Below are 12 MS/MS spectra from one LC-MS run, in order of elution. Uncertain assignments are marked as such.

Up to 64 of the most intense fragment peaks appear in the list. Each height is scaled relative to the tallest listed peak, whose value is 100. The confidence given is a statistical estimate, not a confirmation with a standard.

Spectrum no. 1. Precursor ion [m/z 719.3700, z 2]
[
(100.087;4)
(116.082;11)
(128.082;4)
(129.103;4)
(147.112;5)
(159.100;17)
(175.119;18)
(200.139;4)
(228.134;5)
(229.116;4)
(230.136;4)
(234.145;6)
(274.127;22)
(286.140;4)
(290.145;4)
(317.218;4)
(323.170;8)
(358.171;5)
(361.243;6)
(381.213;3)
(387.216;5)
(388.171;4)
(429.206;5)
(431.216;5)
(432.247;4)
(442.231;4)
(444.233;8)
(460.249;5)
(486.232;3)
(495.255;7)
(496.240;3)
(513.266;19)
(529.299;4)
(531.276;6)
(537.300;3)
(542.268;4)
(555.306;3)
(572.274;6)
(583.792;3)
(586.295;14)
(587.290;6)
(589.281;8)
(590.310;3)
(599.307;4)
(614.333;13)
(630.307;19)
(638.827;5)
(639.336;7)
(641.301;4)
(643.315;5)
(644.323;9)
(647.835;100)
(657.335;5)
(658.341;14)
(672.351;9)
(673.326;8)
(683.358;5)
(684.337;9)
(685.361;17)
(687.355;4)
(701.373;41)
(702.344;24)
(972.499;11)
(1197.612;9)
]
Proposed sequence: AAPPQPESKPAESK with an M+1 precursor
Estimated probability: 90%
Matched peaks: 129.103 = y(1)-H2O, 147.112 = y(1), 234.145 = y(2), 323.170 = internal PPQ, 442.231 = internal PESK, 513.266 = y(5)-H2O, 531.276 = y(5), 542.268 = y(10)-NH3(2+), 590.310 = y(11)-H2O(2+), 599.307 = y(11)(2+), 638.827 = y(12)-H2O(2+), 647.835 = y(12)(2+), 673.326 = b(7)-H2O, 683.358 = y(13)(2+), 972.499 = y(9), 1197.612 = y(11)

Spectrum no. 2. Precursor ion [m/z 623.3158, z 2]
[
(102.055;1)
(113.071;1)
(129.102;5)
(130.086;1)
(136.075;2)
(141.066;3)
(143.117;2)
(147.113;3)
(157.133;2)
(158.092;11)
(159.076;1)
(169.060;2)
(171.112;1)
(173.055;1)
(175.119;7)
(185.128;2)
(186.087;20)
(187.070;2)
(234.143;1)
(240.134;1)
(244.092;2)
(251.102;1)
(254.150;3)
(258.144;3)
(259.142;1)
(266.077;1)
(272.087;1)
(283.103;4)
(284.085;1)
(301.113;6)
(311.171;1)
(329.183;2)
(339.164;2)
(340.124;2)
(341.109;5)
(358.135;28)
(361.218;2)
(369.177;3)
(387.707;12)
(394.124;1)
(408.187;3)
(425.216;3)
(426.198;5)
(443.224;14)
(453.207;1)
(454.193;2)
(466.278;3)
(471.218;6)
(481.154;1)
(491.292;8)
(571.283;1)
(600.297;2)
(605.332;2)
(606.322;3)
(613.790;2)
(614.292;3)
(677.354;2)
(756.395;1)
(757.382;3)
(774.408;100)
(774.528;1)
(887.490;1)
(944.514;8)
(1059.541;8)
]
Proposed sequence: NADGIPADSTKR with an M+1 precursor
Estimated probability: 99%
Matched peaks: 143.117 = internal GI-CO, 158.092 = a(2), 159.076 = internal AD-CO, 169.060 = b(2)-NH3, 171.112 = internal GI, 173.055 = internal DG, 175.119 = y(1), 186.087 = b(2), 187.070 = internal AD, 244.092 = internal ADG, 283.103 = b(3)-H2O, 284.085 = b(3)-NH3, 301.113 = b(3), 340.124 = b(4)-H2O, 341.109 = b(4)-NH3, 358.135 = b(4), 387.707 = y(7)(2+), 443.224 = a(5), 453.207 = b(5)-H2O, 454.193 = b(5)-NH3, 471.218 = b(5), 491.292 = y(4), 600.297 = internal PADSTK, 606.322 = y(5), 677.354 = y(6), 756.395 = y(7)-H2O, 757.382 = y(7)-NH3, 774.408 = y(7), 887.490 = y(8), 944.514 = y(9), 1059.541 = y(10)

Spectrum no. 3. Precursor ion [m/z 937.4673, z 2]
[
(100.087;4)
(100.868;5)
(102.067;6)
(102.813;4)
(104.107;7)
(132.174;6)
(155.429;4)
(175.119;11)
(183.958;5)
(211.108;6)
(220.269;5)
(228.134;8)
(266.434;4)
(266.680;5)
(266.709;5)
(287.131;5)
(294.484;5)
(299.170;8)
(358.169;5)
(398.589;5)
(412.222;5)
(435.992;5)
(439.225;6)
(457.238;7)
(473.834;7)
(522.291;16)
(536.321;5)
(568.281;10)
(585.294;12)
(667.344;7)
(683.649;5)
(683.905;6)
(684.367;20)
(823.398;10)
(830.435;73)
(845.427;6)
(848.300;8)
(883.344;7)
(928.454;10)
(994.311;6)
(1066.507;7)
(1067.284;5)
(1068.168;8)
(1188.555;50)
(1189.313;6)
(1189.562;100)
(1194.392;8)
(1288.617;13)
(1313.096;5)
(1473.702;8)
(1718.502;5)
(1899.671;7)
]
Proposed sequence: VQATGQVPSGGNSEEQKR with an M+2 precursor
Estimated probability: 90%
Matched peaks: 175.119 = y(1), 211.108 = b(2)-NH3, 228.134 = b(2), 287.131 = internal TGQ, 299.170 = b(3), 358.169 = internal QATG, 439.225 = b(5)-H2O, 457.238 = b(5), 585.294 = b(6), 667.344 = b(7)-NH3, 684.367 = b(7), 1188.555 = y(11), 1189.562 = y(11) iso1

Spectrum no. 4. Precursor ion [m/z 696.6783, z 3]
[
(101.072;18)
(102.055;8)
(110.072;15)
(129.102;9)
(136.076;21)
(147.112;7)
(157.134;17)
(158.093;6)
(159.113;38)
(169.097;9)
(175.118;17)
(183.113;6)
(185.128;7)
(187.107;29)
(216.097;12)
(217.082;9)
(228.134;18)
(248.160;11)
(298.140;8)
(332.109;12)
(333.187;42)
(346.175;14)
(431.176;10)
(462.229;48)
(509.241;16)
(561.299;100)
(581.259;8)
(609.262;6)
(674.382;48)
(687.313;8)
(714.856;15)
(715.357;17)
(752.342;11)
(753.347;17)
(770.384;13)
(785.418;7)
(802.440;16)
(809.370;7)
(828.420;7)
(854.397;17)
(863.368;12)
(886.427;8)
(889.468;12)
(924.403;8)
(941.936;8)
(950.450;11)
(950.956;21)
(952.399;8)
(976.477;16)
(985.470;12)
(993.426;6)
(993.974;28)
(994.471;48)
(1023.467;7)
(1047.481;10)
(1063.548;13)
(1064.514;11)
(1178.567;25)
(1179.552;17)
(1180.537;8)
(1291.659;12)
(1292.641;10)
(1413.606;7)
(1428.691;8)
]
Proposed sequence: VSEDVQHLDSSSQIVEGTR with an M+2 precursor
Estimated probability: 99%
Matched peaks: 101.072 = immonium Q, 102.055 = immonium E, 110.072 = immonium H, 158.093 = y(1)-NH3, 159.113 = a(2), 169.097 = b(2)-H2O, 175.118 = y(1), 187.107 = b(2), 216.097 = internal SQ, 217.082 = internal SE, 228.134 = internal VQ, 298.140 = b(3)-H2O, 332.109 = internal SED, 333.187 = y(3), 431.176 = b(4), 462.229 = y(4), 561.299 = y(5), 674.382 = y(6), 714.856 = y(13)(2+), 715.357 = y(13)(2+) iso1, 785.418 = y(7)-NH3, 802.440 = y(7), 828.420 = y(15)(2+), 889.468 = y(8), 941.936 = y(17)-NH3(2+), 950.450 = y(17)(2+), 950.956 = y(17)(2+) iso1, 993.974 = y(18)(2+), 994.471 = y(18)(2+) iso1, 1023.467 = b(9), 1178.567 = y(11)

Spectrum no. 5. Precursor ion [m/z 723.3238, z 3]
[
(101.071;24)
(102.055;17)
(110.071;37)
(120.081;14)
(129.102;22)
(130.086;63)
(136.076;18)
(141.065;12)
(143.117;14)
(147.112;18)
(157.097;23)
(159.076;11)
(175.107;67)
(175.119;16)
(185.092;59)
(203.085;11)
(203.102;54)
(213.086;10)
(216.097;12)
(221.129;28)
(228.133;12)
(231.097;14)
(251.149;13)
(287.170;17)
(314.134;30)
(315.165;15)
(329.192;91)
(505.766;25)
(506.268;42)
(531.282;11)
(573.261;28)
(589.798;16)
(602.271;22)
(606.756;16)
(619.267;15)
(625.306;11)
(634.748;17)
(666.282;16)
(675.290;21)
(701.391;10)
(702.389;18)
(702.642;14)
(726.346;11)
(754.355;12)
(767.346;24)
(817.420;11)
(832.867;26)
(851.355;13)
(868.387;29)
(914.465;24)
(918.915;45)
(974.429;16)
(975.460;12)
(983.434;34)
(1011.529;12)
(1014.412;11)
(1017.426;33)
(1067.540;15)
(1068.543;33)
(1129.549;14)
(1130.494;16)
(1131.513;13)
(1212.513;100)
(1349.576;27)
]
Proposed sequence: TTETAMAIHPTYYDEN(deam)GPR
Estimated probability: 98%
Matched peaks: 102.055 = immonium E, 110.071 = immonium H, 136.076 = immonium Y, 175.107 = a(2), 175.119 = y(1), 185.092 = b(2)-H2O, 203.085 = internal AM, 203.102 = b(2), 213.086 = internal TE-H2O, 231.097 = internal TE, 251.149 = internal IH, 314.134 = b(3)-H2O, 329.192 = y(3), 573.261 = y(5), 606.756 = y(10)(2+), 666.282 = y(11)-H2O(2+), 675.290 = y(11)(2+), 767.346 = y(13)(2+), 832.867 = y(14)(2+), 851.355 = y(7), 868.387 = y(15)(2+), 918.915 = y(16)(2+), 974.429 = y(17)-H2O(2+), 983.434 = y(17)(2+), 1014.412 = y(8), 1212.513 = y(10), 1349.576 = y(11)

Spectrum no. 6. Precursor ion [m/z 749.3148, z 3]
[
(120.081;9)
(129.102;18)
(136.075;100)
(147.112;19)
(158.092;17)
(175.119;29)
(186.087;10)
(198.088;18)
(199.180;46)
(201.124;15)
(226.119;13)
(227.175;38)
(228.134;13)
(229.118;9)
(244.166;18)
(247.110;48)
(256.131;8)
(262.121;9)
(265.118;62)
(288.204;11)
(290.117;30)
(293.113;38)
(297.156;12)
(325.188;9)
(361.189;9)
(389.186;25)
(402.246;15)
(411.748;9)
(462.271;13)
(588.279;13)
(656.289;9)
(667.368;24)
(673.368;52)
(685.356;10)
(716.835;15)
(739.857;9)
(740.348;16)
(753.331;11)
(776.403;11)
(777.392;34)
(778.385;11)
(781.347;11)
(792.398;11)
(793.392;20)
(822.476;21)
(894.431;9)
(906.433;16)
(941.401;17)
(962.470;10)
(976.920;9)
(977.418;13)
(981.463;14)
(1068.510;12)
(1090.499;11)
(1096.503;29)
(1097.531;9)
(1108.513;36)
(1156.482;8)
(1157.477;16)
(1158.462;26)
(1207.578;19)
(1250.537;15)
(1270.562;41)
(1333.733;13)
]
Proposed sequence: YEAGN(deam)GFYAIGC(cam)HTDSPC(cam)PK with an M+1 precursor
Estimated probability: 80%
Matched peaks: 120.081 = immonium F, 129.102 = y(1)-H2O, 136.075 = immonium Y, 147.112 = y(1), 244.166 = y(2), 265.118 = a(2), 293.113 = b(2), 588.279 = y(5), 753.331 = y(13)(2+), 941.401 = y(8), 976.920 = y(18)(2+), 977.418 = y(18)(2+) iso1, 1158.462 = y(10)

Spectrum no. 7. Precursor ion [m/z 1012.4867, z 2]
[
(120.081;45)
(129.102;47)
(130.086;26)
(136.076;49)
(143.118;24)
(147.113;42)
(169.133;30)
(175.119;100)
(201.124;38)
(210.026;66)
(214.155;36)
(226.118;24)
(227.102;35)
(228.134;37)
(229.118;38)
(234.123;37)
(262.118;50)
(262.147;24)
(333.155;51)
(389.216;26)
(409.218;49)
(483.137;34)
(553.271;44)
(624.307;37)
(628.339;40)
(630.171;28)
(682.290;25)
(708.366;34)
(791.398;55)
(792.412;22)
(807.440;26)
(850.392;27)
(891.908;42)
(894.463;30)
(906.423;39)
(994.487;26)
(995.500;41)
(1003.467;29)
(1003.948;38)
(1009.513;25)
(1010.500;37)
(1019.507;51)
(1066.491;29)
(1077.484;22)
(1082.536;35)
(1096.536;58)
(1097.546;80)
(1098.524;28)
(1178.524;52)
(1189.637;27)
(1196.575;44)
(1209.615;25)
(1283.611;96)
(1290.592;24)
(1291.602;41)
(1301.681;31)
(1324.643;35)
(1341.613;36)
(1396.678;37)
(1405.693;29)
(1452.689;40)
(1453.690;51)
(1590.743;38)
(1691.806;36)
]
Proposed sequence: EDGLGVEN(deam)LSGSGAIAGAYSR
Estimated probability: 90%
Matched peaks: 136.076 = immonium Y, 175.119 = y(1), 228.134 = internal GLG, 262.147 = y(2), 553.271 = y(5), 624.307 = y(6), 791.398 = y(8)-NH3, 1003.467 = precursor-H2O(2+), 1009.513 = y(11), 1096.536 = y(12), 1097.546 = y(12) iso1, 1209.615 = y(13), 1324.643 = y(14), 1453.690 = y(15)

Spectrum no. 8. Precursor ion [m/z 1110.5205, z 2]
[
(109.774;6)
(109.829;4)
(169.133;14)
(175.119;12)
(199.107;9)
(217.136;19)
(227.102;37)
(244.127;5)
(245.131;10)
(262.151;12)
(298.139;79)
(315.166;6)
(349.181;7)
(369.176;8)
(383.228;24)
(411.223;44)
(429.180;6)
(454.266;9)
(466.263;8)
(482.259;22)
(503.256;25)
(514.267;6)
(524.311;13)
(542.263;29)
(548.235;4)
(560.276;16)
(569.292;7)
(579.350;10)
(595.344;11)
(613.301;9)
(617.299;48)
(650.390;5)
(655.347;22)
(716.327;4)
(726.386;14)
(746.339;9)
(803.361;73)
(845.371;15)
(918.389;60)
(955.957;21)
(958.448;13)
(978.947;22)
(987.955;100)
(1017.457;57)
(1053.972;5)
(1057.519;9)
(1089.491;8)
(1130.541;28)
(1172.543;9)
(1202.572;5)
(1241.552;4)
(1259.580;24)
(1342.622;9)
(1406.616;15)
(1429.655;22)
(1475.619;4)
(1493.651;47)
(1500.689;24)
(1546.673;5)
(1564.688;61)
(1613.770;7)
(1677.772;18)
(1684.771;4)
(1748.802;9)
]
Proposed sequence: LMPEAIASM(ox)EIVDGEGGPGSSR with an M+1 precursor
Estimated probability: 99%
Matched peaks: 175.119 = y(1), 199.107 = internal PE-CO, 217.136 = a(2), 227.102 = internal PE, 245.131 = b(2), 262.151 = y(2), 298.139 = internal PEA, 349.181 = y(3), 411.223 = internal PEAI, 429.180 = internal MPEA, 482.259 = internal PEAIA, 503.256 = y(5), 514.267 = a(5), 542.263 = b(5), 560.276 = y(6), 569.292 = internal PEAIAS, 617.299 = y(7), 655.347 = b(6), 726.386 = b(7), 746.339 = y(8), 803.361 = y(9), 918.389 = y(10), 955.957 = y(20)-CH4SO(2+), 978.947 = y(20)-H2O(2+), 987.955 = y(20)(2+), 1017.457 = y(11), 1089.491 = b(10), 1130.541 = y(12), 1202.572 = b(11), 1259.580 = y(13), 1342.622 = y(14)-CH4SO, 1406.616 = y(14), 1429.655 = y(15)-CH4SO, 1493.651 = y(15), 1500.689 = y(16)-CH4SO, 1546.673 = y(16)-H2O, 1564.688 = y(16), 1613.770 = y(17)-CH4SO, 1677.772 = y(17), 1748.802 = y(18)

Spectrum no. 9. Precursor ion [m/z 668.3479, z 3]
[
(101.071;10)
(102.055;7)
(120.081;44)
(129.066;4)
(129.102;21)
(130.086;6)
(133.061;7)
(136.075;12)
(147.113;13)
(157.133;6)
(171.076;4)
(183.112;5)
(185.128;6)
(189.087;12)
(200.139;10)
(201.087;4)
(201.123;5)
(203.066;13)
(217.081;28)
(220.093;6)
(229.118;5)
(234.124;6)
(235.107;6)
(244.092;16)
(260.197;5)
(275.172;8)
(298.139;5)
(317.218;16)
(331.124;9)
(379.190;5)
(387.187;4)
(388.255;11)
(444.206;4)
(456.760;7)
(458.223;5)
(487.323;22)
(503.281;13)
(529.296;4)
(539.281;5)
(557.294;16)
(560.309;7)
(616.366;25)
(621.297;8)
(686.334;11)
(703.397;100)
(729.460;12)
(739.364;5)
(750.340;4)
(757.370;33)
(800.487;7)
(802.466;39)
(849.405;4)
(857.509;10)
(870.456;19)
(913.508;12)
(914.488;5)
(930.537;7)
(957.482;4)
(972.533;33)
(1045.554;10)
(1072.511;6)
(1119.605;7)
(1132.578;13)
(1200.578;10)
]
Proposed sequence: AKEEVEALSDQVSEGLGLK with an M+1 precursor
Estimated probability: 99%
Matched peaks: 101.071 = immonium Q, 102.055 = immonium E, 129.102 = y(1)-H2O, 130.086 = y(1)-NH3, 147.113 = y(1), 157.133 = internal AL-CO, 183.112 = b(2)-NH3, 185.128 = internal AL, 189.087 = internal SE-CO, 200.139 = b(2), 201.087 = internal EA, 201.123 = internal LS, 203.066 = internal SD, 217.081 = internal SE, 229.118 = internal EV, 244.092 = internal DQ, 260.197 = y(2), 317.218 = y(3), 331.124 = internal SDQ, 379.190 = b(7)(2+), 387.187 = internal KEE, 444.206 = internal LSDQ, 456.760 = y(9)-H2O(2+), 458.223 = b(4), 487.323 = y(5), 529.296 = a(5), 539.281 = b(5)-H2O, 557.294 = b(5), 616.366 = y(6), 686.334 = b(6), 703.397 = y(7), 739.364 = b(7)-H2O, 757.370 = b(7), 802.466 = y(8), 870.456 = b(8), 913.508 = y(9)-NH3, 957.482 = b(9), 1045.554 = y(10), 1072.511 = b(10), 1132.578 = y(11), 1200.578 = b(11)

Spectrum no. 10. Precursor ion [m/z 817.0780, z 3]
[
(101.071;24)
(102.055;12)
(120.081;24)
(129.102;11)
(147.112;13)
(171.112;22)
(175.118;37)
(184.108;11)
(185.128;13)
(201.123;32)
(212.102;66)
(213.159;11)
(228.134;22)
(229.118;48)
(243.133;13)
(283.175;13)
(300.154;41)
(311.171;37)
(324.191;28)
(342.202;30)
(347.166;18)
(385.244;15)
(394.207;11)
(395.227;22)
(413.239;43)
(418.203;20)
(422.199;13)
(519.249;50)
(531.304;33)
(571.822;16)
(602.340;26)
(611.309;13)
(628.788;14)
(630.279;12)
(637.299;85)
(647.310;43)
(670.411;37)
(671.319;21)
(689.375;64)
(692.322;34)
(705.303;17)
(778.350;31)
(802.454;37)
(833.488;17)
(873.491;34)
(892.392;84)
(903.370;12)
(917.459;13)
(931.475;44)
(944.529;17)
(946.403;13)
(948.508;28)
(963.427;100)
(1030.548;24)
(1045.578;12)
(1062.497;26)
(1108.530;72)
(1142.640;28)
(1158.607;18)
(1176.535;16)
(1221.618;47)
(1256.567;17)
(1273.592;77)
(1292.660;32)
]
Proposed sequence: LGEIEEFIVQP(ox)NVANMQTAGDR with an M+2 precursor
Estimated probability: 90%
Matched peaks: 101.071 = immonium Q, 102.055 = immonium E, 120.081 = immonium F, 171.112 = b(2), 175.118 = y(1), 300.154 = b(3), 347.166 = y(3), 385.244 = a(4), 395.227 = b(4)-H2O, 413.239 = b(4), 418.203 = y(4), 519.249 = y(5), 630.279 = y(6)-NH3, 647.310 = y(6), 671.319 = b(6), 778.350 = y(7), 892.392 = y(8), 931.475 = b(8), 946.403 = y(9)-NH3, 963.427 = y(9), 1030.548 = b(9), 1062.497 = y(10), 1158.607 = b(10), 1176.535 = y(11)

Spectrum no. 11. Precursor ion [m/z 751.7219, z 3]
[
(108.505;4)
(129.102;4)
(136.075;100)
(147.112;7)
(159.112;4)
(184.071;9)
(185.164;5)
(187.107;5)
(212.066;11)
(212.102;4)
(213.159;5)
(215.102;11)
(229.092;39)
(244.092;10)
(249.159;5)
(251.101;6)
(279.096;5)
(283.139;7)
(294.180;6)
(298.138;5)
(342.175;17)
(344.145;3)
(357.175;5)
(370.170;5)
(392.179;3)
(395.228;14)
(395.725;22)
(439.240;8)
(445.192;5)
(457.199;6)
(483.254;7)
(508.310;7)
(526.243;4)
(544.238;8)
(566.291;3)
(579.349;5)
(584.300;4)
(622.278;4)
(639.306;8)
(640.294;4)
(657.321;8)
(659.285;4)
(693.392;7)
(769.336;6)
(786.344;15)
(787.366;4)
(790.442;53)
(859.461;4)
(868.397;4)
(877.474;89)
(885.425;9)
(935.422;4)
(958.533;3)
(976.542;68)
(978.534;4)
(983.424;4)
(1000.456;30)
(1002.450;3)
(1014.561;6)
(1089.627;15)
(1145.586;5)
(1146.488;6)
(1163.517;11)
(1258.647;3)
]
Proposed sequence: NNIDSLEVDYLVSPNALTFK with an M+1 precursor
Estimated probability: 99%
Matched peaks: 129.102 = y(1)-H2O, 136.075 = immonium Y, 147.112 = y(1), 159.112 = internal VS-CO, 185.164 = internal LV-CO, 187.107 = internal VS, 212.066 = b(2)-NH3, 212.102 = internal PN, 213.159 = internal LV, 215.102 = internal VD, 229.092 = b(2), 251.101 = internal DY-CO, 279.096 = internal DY, 283.139 = internal PNA, 294.180 = y(2), 342.175 = b(3), 344.145 = internal EVD, 370.170 = internal SPNA, 392.179 = internal DYL, 395.228 = y(3), 395.725 = y(7)(2+), 439.240 = y(8)(2+), 445.192 = internal DSLE, 457.199 = b(4), 508.310 = y(4), 544.238 = b(5), 579.349 = y(5), 639.306 = b(6)-H2O, 640.294 = b(6)-NH3, 657.321 = b(6), 693.392 = y(6), 769.336 = b(7)-NH3, 790.442 = y(7), 859.461 = y(8)-H2O, 868.397 = b(8)-NH3, 877.474 = y(8), 885.425 = b(8), 958.533 = y(9)-H2O, 976.542 = y(9), 983.424 = b(9)-NH3, 1000.456 = b(9), 1089.627 = y(10), 1146.488 = b(10)-NH3, 1163.517 = b(10)

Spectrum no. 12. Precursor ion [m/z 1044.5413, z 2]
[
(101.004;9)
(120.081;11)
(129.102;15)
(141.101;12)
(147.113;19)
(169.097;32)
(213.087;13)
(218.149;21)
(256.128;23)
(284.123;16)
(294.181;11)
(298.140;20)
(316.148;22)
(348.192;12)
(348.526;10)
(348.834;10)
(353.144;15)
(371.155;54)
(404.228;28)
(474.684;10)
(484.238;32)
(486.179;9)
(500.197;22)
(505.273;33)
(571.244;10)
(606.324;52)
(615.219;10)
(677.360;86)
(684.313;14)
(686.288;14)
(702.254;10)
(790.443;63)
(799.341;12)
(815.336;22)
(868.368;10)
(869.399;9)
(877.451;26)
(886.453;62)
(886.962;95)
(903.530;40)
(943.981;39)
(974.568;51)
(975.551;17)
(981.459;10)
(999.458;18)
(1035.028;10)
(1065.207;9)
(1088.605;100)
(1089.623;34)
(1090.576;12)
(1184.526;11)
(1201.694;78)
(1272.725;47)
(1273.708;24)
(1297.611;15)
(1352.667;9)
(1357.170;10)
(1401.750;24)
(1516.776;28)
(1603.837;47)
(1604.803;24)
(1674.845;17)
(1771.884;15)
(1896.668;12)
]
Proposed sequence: LSDPASDEALNALLATTWAK with an M+1 precursor
Estimated probability: 99%
Matched peaks: 129.102 = y(1)-H2O, 141.101 = internal PA-CO, 147.113 = y(1), 169.097 = internal PA, 213.087 = internal DP, 218.149 = y(2), 256.128 = internal PAS, 284.123 = internal DPA, 298.140 = b(3)-H2O, 316.148 = b(3), 371.155 = internal SDPA, 404.228 = y(3), 484.238 = b(5), 500.197 = internal PASDE, 505.273 = y(4), 606.324 = y(5), 677.360 = y(6), 686.288 = b(7), 790.443 = y(7), 815.336 = b(8), 868.368 = b(9)-H2O, 877.451 = y(17)-H2O(2+), 886.453 = y(17)(2+), 886.962 = y(17)(2+) iso1, 903.530 = y(8), 943.981 = y(18)(2+), 974.568 = y(9), 981.459 = b(10)-H2O, 999.458 = b(10), 1035.028 = precursor-H2O(2+), 1088.605 = y(10), 1184.526 = b(12), 1201.694 = y(11), 1272.725 = y(12), 1297.611 = b(13), 1401.750 = y(13), 1516.776 = y(14), 1603.837 = y(15), 1674.845 = y(16)

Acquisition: The specimen is from Marchantia polymorpha. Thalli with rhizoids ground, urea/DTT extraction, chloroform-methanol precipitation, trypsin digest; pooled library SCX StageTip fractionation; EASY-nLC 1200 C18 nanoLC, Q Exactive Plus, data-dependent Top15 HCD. The sample: run type: fraction series; material: thallus with rhizoids; pooled conditions: Tak-1, Tak-2, Mpfer-1, Mpmri-1; extract: strong cation exchange fractionation; fraction: SCX fraction 5. Proteins were cut into peptides with trypsin. Fragmentation: HCD; instrument: Q Exactive Plus.